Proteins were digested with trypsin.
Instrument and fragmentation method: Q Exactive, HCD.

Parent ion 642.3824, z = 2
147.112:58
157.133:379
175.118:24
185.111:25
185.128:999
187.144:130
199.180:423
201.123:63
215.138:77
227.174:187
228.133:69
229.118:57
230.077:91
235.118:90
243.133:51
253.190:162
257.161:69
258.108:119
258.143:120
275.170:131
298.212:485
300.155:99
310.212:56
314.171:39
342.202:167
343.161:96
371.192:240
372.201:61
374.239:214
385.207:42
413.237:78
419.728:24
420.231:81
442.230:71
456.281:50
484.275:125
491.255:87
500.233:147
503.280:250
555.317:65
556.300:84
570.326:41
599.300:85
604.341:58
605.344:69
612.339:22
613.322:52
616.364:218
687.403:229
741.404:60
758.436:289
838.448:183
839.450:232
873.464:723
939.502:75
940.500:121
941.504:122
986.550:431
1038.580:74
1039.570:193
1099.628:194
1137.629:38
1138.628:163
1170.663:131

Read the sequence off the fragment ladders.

From precursor m/z 642.3824 and charge 2+, the neutral mass comes to 1282.750 Da.

The y series is read from the C-terminus and starts from water plus a proton (19.018):
y1 147.112: +128.094 = K
y2 275.170: +128.058 = Q
y3 374.239: +99.069 = V
y4 503.280: +129.041 = E
y5 616.364: +113.084 = L/I
y6 687.403: +71.039 = A
y7 758.436: +71.033 = A
y8 873.464: +115.028 = D
y9 986.550: +113.086 = L/I
y10 1099.628: +113.078 = L/I
y11 1170.663: +71.035 = A
What is left from the last y ion to MH+: 113.09 = L/I

The b series goes from the N-terminus, and its starting value is a proton (1.007):
b2 185.128: +184.121 = tentatively A + L/I, order unknown
b3 298.212: +113.084 = L/I

So the match is IALLDAAIEVQK, and its mass works out to 1282.750 Da. The steps do not tell L from I, so the letters chosen there are not shown by the ladders.

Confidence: near certain
Annotated peaks: b2 at 185.128; y8 at 873.464; b3 at 298.212; y9 at 986.550; internal LL-CO at 199.180; a2 at 157.133; y7 at 758.436; y4 at 503.280; internal LDAA at 371.192; y6 at 687.403; y5 at 616.364; y3 at 374.239; y10 at 1099.628; internal LL at 227.174; internal LLD at 342.202; y11 at 1170.663; y2 at 275.170; y2-NH3 at 258.143; internal DAA at 258.108; internal LDA at 300.155; internal ALLD at 413.237; internal IE-CO at 215.138; internal VQ at 228.133; y2-H2O at 257.161; internal LD-CO at 201.123; y7-NH3 at 741.404; y1 at 147.112; internal LD at 229.118; internal IE at 243.133; internal AAIE at 385.207; internal AIE at 314.171